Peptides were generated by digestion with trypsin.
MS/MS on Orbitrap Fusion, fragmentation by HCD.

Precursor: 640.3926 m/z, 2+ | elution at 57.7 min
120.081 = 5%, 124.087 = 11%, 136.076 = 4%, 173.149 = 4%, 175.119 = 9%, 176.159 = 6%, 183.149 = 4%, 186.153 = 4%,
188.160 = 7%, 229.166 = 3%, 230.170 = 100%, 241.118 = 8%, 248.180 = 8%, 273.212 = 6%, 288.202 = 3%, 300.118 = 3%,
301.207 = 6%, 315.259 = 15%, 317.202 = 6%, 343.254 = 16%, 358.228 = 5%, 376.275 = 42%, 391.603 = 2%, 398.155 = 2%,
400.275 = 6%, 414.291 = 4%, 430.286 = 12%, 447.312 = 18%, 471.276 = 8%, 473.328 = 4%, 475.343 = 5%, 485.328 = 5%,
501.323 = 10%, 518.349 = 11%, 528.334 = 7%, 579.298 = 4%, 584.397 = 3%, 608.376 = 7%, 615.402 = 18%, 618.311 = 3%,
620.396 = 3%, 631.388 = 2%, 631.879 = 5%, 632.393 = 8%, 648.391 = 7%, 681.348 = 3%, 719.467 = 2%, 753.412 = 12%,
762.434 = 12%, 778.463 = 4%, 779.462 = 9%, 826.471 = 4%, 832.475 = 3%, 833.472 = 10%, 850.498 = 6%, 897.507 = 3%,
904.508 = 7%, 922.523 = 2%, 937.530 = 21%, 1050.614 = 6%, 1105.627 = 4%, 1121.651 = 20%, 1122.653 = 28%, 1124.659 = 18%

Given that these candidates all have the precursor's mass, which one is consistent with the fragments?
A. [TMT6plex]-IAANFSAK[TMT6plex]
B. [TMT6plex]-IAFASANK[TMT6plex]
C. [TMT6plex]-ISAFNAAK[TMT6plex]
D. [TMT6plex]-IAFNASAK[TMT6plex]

[TMT6plex]-ISAFNAAK[TMT6plex], option C.

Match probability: 99%
Assignments: 120.081 [immonium F], 230.170 [whole tag], 315.259 [a1], 343.254 [b1], 376.275 [y1], 430.286 [b2], 447.312 [y2], 473.328 [a3], 501.323 [b3], 518.349 [y3], 620.396 [a4], 631.388 [precursor-H2O++], 631.879 [precursor-NH3++], 632.393 [y4], 648.391 [b4], 762.434 [b5], 779.462 [y5], 833.472 [b6], 850.498 [y6], 904.508 [b7], 937.530 [y7]